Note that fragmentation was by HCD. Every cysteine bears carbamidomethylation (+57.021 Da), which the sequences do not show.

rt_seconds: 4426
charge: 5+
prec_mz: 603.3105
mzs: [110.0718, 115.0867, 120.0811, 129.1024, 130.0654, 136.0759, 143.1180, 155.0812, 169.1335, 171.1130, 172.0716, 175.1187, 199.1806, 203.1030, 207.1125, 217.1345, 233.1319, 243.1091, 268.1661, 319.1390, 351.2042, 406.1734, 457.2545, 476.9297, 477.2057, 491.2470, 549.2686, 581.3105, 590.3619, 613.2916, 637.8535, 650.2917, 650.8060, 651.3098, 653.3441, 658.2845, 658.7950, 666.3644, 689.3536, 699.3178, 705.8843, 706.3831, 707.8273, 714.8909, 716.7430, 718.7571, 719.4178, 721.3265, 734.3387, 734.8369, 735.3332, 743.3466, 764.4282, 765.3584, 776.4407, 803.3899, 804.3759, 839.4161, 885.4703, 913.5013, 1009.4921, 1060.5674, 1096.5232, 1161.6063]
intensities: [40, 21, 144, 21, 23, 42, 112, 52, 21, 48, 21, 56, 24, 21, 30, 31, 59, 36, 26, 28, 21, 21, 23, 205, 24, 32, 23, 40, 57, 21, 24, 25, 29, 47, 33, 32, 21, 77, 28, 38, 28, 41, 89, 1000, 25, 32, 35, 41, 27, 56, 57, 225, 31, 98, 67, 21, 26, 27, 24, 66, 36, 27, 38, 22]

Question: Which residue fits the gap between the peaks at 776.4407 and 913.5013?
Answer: The step is 137.0606; histidine (H) has residue mass 137.0589 and matches it.

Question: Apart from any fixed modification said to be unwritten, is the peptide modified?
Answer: No, there is none to report.

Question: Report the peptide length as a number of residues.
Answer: A total of 27 residues.

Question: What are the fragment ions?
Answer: y12++ at 714.8909, b14++ at 743.3466, y12+++ at 476.9297, imm F at 120.0811, a2 at 143.1180, b7 at 765.3584, b13++ at 707.8273, y11++ at 666.3644, y6 at 776.4407, y7 at 913.5013, y5 at 590.3619, b14-NH3++ 13C at 735.3332, y1 at 175.1187, b14-NH3++ at 734.8369, internal PG at 155.0812, b2 at 171.1130, b12++ 13C at 651.3098, y12-NH3++ at 706.3831, imm H at 110.0718, y9++ at 581.3105, b13-NH3++ at 699.3178, b10 at 1096.5232, internal QN at 243.1091, b9 at 1009.4921, internal PGLTFH at 653.3441, y13++ at 764.4282, b12++ at 650.8060, y12-H2O++ at 705.8843, internal FGN at 319.1390, y8 at 1060.5674, b14-H2O++ at 734.3387, internal AVP at 268.1661, internal PFSFGN at 650.2917, y16++ at 885.4703, y10++ at 637.8535, y7++ at 457.2545, y9 at 1161.6063, internal SFGN at 406.1734, internal GN at 172.0716, b11-H2O++ at 613.2916

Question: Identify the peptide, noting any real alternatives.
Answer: {"GITNHQNPFSFGNAVPGLTFHWSVTKR": 0.99}